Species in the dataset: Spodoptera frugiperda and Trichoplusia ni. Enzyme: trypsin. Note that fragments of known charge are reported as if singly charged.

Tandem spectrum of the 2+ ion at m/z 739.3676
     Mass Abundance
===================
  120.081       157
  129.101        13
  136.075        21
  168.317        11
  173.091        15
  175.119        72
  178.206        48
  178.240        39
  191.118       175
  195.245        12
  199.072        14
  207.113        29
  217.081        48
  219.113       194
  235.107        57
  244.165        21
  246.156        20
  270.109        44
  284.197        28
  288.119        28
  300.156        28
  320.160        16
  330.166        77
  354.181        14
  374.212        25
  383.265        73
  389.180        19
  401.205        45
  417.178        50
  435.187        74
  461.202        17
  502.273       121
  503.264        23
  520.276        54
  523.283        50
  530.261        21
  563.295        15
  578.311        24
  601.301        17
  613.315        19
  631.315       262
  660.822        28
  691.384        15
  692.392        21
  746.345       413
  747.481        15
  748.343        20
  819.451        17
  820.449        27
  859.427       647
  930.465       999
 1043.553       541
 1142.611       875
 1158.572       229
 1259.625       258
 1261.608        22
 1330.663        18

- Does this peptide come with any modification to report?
  No modifications to list.

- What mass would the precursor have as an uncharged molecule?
  1476.721 Da, i.e. (m/z − 1.00728) × 2.

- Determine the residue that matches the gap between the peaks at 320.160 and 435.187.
  The residue matching the gap of 115.027 is aspartate (D), residue mass 115.027.

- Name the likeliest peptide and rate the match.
  FATDLALDEQQAR (99%)

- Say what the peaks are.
  * 175.119 = y1
* 246.156 = y2
* 374.212 = y3
* 502.273 = y4
* 631.315 = y5
* 746.345 = y6
* 859.427 = y7
* 930.465 = y8
* 1043.553 = y9
* 1158.572 = y10
* 1259.625 = y11
* 1330.663 = y12
* 219.113 = b2
* 320.160 = b3
* 435.187 = b4
* 417.178 = b4-H2O
* 530.261 = b5-H2O
* 601.301 = b6-H2O
* 191.118 = a2
* 173.091 = internal AT
* 199.072 = internal TD-H2O
* 217.081 = internal TD
* 270.109 = internal ATD-H2O
* 288.119 = internal ATD
* 300.156 = internal DLA
* 330.166 = internal TDL
* 401.205 = internal ATDL
* 120.081 = imm(F)

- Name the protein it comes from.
  Steroid hormone receptor ERR1 isoform X1 (LOC118275422, A0A9R0EPL6, Spodoptera frugiperda), residues 326 to 338 (other genes whose proteins hold it: 2).